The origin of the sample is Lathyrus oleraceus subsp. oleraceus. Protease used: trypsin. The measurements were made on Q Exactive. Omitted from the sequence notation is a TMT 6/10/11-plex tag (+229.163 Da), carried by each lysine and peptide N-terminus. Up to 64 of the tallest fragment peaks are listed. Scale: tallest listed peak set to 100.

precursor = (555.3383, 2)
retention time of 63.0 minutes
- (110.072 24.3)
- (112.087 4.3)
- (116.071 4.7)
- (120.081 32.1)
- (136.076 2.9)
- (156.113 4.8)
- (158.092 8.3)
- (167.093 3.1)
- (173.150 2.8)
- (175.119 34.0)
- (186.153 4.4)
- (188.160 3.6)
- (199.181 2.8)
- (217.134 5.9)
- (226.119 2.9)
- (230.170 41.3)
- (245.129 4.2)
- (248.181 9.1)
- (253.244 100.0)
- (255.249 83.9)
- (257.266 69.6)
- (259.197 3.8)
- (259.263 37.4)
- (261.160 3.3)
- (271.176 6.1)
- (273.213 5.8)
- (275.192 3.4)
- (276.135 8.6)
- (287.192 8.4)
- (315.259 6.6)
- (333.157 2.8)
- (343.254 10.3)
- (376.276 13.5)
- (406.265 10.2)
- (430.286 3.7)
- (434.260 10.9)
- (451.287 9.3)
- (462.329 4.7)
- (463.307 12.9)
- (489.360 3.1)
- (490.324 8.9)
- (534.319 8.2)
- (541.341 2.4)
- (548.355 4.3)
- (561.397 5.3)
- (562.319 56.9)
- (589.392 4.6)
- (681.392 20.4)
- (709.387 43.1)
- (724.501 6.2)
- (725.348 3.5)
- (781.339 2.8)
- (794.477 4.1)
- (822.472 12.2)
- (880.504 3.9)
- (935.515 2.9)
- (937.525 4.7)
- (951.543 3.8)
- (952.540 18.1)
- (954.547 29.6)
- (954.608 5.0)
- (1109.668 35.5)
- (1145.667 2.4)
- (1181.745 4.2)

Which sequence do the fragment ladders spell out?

A precursor at m/z 555.3383 with charge 2+ means a neutral mass of 1108.662 Da.

b ions, from the N-terminus, starting at a proton (1.007):
b1 287.192: +286.185 = G with the terminal +229.16
b2 434.260: +147.068 = F
b3 562.319: +128.059 = Q
b4 709.387: +147.068 = F
b5 822.472: +113.085 = L/I
From: last b ion; to: whole peptide (MH+ - H2O); difference: 269.19 = maybe L/I + R; order not shown

These singly charged ions give only part of the sequence: GFQFL(269.19 Da). Leu and Ile weigh the same, so both are written L.

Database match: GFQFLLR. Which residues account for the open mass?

Gap 269.19 -> LR (269.185)
Calculated mass 1108.660 Da; observed 1108.662 Da.

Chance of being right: 99%
Fragment assignments: 175.12 [y_1], 548.36 [y_4], 287.19 [b_1], 434.26 [b_2], 562.32 [b_3], 709.39 [b_4], 822.47 [b_5], 158.09 [y_1-NH3], 271.18 [y_2-NH3], 259.20 [a_1], 406.27 [a_2], 534.32 [a_3], 681.39 [a_4], 794.48 [a_5], 1109.67 [precursor], 112.09 [R-NH3 immonium], 120.08 [F immonium], 230.17 [tag ion]